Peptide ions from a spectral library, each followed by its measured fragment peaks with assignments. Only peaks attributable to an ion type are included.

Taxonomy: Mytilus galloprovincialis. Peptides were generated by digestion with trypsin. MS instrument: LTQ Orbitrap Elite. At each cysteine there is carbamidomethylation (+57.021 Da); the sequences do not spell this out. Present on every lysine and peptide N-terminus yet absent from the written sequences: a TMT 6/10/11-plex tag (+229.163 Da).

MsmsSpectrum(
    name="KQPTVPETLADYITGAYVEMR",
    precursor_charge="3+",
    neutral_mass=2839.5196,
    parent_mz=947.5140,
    masses=[136.075, 175.119, 230.113, 230.170, 306.159, 328.150, 358.246, 393.177, 506.830, 559.430, 587.425, 715.483, 819.970, 825.385, 913.579, 926.441, 984.653, 1012.650, 1039.515, 1202.585, 1317.599, 1388.632],
    heights=[38, 39, 17, 88, 50, 29, 30, 17, 21, 17, 39, 49, 21, 26, 89, 63, 31, 42, 30, 100, 66, 72],
    ion=["imm(Y)", "y1", "int TGA", "intact tag", "y2", "int PET", "b2 2+", "int TGAY", "b5 2+", "a1", "b1", "b2", "b11 2+", "y7", "b4", "y8", "a5", "b5", "y9", "y10", "y11", "y12"]
)
Probability: 99%

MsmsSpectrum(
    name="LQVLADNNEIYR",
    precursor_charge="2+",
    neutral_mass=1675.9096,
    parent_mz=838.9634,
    masses=[136.076, 158.092, 175.119, 200.139, 228.134, 229.093, 230.077, 230.170, 244.093, 315.259, 321.156, 338.183, 343.254, 358.136, 443.318, 451.266, 471.312, 473.163, 542.386, 570.381, 580.312, 677.324, 683.465, 694.353, 754.501, 791.369, 808.395, 869.528, 923.420, 983.570, 994.458, 1097.605, 1107.541, 1206.612, 1226.654, 1317.649, 1334.665, 1676.912],
    heights=[18, 7, 36, 6, 6, 9, 6, 100, 6, 31, 17, 10, 37, 12, 8, 14, 52, 6, 14, 33, 4, 8, 25, 6, 12, 11, 57, 21, 8, 9, 14, 5, 16, 17, 4, 4, 16, 12],
    ion=["imm(Y)", "y1-NH3", "y1", "int QV-CO", "int QV", "int NN", "int DN", "intact tag", "int NE", "a1", "y2-NH3", "y2", "b1", "int NNE", "a2", "y3", "b2", "int DNNE", "a3", "b3", "y4", "y5-NH3", "b4", "y5", "b5", "y6-NH3", "y6", "b6", "y7", "b7", "y8", "b8", "y9", "y10", "b9", "y11-NH3", "y11", "p"]
)
Probability: 99%

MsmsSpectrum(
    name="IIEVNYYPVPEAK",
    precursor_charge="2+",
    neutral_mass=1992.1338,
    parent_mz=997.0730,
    masses=[136.076, 169.134, 197.128, 199.107, 214.119, 227.103, 230.170, 233.128, 243.134, 250.118, 261.123, 278.113, 298.138, 315.259, 327.134, 342.201, 343.161, 343.254, 376.275, 377.180, 428.343, 441.174, 447.313, 456.338, 557.386, 576.353, 585.380, 656.453, 673.408, 684.449, 770.497, 772.474, 798.492, 869.529, 933.559, 961.554, 1032.583, 1096.617, 1124.618],
    heights=[21, 7, 4, 3, 8, 6, 100, 3, 7, 6, 4, 6, 5, 47, 3, 3, 6, 66, 17, 2, 6, 3, 27, 32, 17, 3, 67, 11, 92, 35, 10, 5, 61, 25, 15, 23, 3, 5, 15],
    ion=["imm(Y)", "int PV-CO", "int PV", "int PE-CO", "int VN", "int PE", "intact tag", "int YP-CO", "int IE", "int NY-CO", "int YP", "int NY", "int PEA", "a1", "int YY", "int IEV", "int EVN", "b1", "y1", "int VNY", "a2", "int NYY", "y2", "b2", "a3", "y3", "b3", "a4", "y4", "b4", "a5", "y5", "b5", "y6", "a6", "b6", "y7", "a7", "b7"]
)
Probability: 99%

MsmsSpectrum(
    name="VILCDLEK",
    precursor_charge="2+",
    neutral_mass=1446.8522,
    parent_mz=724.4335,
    masses=[133.043, 230.170, 301.243, 329.238, 376.276, 389.149, 414.327, 442.323, 502.232, 505.319, 518.191, 527.411, 555.406, 618.402, 687.446, 715.431, 733.427, 830.464, 893.459, 943.547, 1006.544, 1072.593, 1119.630],
    heights=[1, 100, 32, 46, 18, 8, 6, 24, 2, 9, 1, 3, 9, 15, 2, 3, 7, 18, 10, 4, 10, 4, 7],
    ion=["imm(C(cam))", "intact tag", "a1", "b1", "y1", "int LCD", "a2", "b2", "int ILCD", "y2", "int CDLE", "a3", "b3", "y3", "a4", "b4", "y4", "b5", "y5", "b6", "y6", "b7", "y7"]
)
Probability: 98%